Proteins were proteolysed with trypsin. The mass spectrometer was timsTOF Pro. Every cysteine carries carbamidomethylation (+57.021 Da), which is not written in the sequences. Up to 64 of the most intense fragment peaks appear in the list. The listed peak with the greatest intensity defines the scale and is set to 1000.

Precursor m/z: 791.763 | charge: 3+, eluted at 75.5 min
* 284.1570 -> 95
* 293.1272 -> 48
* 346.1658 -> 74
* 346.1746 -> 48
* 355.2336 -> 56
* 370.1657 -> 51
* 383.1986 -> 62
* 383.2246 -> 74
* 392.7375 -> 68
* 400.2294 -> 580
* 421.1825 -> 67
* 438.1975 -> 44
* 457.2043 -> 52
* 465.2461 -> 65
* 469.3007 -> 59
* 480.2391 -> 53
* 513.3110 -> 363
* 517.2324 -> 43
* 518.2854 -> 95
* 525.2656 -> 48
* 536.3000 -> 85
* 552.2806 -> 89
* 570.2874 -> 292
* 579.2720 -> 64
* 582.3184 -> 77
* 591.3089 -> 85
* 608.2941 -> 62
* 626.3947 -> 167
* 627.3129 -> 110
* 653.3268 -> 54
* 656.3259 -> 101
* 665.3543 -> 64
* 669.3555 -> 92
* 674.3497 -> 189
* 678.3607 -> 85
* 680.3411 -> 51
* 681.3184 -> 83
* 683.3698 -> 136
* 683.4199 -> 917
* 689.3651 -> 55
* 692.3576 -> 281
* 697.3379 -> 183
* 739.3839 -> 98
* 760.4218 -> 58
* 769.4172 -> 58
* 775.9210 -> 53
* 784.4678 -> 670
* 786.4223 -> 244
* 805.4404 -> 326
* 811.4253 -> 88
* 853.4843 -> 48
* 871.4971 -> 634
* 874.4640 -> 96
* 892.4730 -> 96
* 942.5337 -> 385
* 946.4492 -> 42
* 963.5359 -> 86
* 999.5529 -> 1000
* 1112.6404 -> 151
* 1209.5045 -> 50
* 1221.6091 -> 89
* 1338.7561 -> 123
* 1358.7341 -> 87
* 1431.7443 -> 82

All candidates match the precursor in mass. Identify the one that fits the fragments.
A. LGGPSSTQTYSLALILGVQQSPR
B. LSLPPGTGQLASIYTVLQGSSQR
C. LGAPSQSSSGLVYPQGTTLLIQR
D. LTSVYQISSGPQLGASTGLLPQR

D. Number of matched b and y ions: 0 for A, 1 for B, 0 for C and 14 for D.

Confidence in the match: 99%
Annotation: 999.55 = y_10+, 683.42 = y_6+, 784.47 = y_7+, 871.50 = y_8+, 400.23 = y_3+, 942.53 = y_9+, 513.31 = y_4+, 805.44 = b_7+, 692.36 = b_6+, 674.35 = b_6-H2O+, 626.39 = y_5+, 1112.64 = y_11+, 874.46 = b_8-H2O+, 892.47 = b_8+, 284.16 = b_3-H2O+, 1431.74 = b_14+, 383.22 = b_4-H2O+, 392.74 = y_7++, 383.20 = y_3-NH3+, 689.37 = y_14-NH3++, 775.92 = y_16-H2O++, 853.48 = y_8-H2O+